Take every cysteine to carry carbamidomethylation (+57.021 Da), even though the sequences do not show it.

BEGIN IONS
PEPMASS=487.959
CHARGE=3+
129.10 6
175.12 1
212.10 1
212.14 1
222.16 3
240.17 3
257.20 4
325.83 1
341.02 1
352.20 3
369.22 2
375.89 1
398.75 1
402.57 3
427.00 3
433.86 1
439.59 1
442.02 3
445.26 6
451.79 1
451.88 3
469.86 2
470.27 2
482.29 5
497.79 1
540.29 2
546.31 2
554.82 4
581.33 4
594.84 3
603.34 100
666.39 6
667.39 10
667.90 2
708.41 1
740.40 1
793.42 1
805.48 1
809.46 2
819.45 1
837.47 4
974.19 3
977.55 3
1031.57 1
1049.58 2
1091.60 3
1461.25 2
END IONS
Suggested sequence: KKPNATRPVTPPR
P(correct): 0.99
Mods: none
Molecular formula: C64H112N22O17
Theoretical neutral mass: 1460.8576 Da
Explained intensity: 77%
Bond coverage: 8 of 12
Identified fragments:
175.12,y1 +R
369.22,y3 +PP
470.27,y4 +T
666.39,y6 +PV
497.79,y9^2 +ATR
554.82,y10^2 +N
603.34,y11^2 +P
667.39,y12^2 +K
445.26,y12^3
257.20,b2 +KK
129.10,b2^2
398.75,b7^2
352.20,y3-NH3
805.48,y7-NH3
977.55,y9-NH3
1091.60,y10-NH3
594.84,y11-NH3^2
240.17,b2-NH3
482.29,prec-NH3^3
212.10,int(PN)
540.29,int(PNATR)

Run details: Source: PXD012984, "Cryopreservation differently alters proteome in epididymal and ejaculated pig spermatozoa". The sample is from Sus scrofa domesticus. Conditions of this sample: material: spermatozoa. Proteolysis was carried out with trypsin. MS/MS acquired on TripleTOF 5600.